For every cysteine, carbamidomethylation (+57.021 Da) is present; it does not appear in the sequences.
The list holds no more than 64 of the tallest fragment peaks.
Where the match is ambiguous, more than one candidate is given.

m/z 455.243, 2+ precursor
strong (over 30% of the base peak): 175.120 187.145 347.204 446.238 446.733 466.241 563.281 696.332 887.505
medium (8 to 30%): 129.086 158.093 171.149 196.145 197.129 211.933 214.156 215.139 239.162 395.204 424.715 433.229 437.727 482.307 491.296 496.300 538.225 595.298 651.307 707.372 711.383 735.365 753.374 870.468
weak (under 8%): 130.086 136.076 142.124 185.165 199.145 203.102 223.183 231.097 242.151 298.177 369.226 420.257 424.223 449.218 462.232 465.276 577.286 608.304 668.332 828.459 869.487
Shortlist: none found
Neutral mass: 908.471 Da

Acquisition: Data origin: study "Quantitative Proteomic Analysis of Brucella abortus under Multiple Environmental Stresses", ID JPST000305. The sample originates from Brucella abortus. Sample details: strain: 104-M; material: cells. Proteolysis: trypsin. The instrument used was Q Exactive.